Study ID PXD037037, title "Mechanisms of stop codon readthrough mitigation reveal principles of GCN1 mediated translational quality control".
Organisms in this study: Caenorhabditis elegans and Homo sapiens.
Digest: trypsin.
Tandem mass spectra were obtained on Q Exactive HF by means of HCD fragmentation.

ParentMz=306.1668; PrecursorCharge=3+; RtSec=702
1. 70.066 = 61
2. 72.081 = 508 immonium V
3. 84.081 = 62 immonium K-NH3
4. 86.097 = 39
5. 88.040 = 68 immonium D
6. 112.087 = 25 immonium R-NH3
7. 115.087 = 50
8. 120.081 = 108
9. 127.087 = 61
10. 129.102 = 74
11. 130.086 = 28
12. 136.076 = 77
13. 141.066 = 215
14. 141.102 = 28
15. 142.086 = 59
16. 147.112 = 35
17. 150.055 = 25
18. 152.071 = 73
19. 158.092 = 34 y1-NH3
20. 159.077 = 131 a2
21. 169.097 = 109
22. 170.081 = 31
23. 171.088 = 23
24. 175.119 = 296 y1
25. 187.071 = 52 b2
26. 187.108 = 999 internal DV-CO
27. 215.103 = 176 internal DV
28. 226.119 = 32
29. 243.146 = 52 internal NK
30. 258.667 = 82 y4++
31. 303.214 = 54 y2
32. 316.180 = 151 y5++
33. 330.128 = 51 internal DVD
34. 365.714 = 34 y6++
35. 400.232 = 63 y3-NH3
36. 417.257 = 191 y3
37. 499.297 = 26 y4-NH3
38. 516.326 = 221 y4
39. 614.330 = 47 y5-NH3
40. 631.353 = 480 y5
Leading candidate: ADVDVNKR
How sure: secure
Modified residues: none
Formula: C37H65N13O14
Theoretical neutral mass: 915.4774 Da
Precursor mass error: +1.3 ppm
Intensity explained: 77%
Backbone bonds with an ion: 6 of 7
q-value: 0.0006
Protein's organism: Caenorhabditis elegans